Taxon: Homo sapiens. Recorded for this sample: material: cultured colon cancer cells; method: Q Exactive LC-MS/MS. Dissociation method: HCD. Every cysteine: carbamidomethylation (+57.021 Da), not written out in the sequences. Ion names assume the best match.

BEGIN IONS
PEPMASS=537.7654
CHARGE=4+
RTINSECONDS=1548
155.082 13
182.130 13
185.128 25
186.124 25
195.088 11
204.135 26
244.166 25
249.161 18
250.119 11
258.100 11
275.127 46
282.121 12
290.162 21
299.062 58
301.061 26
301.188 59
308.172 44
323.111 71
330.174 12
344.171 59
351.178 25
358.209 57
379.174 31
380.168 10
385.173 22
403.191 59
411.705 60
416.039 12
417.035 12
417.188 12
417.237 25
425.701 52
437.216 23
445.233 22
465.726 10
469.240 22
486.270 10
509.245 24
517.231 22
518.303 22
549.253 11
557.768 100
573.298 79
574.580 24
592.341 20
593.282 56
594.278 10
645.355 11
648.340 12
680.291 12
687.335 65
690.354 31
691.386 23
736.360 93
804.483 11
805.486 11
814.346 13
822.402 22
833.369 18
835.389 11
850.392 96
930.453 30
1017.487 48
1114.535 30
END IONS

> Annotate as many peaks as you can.
204.135: y2 +GK, 301.188: y3 +P, 358.209: y4 +G, 486.270: y5 +Q, 736.360: y7 +YS, 437.216: y8(2+) +H, 930.453: y9 +G, 465.726: y9(2+), 1017.487: y10 +S, 509.245: y10(2+), 1114.535: y11 +P, 557.768: y11(2+), 593.282: y12(2+) +A, 308.172: b3 +GLH, 445.233: b4 +H, 573.298: b5 +Q, 687.335: b6 +N, 344.171: b6(2+), 850.392: b7 +Y, 425.701: b7(2+), 186.124: y2-H2O, 469.240: y5-NH3, 549.253: y11-NH3(2+), 290.162: b3-H2O, 833.369: b7-NH3, 417.188: b7-NH3(2+), 417.237: a4, 822.402: a7, 155.082: internal-GP, 185.128: internal-IA, 195.088: internal-GH, 275.127: internal-HH, 282.121: internal-SGH, 379.174: internal-PSGH, 380.168: internal-HQN, 517.231: internal-HHQN

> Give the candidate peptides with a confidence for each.
GLHHQNYIAPSGHYSQGPGK
Confidence: 0.99
Also possible: none in contention

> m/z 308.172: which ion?
At m/z 308.172 the ion is b3, which denotes the first 3 residues (GLH), charge 1+.

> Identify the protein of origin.
Protein transport protein Sec24B (SEC24B, O95487), residues 58 to 77.

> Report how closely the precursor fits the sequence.
The deviation from the calculated m/z of 537.7647 is +1.3 ppm.

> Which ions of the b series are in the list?
b3, b4, b5, b6 and b7.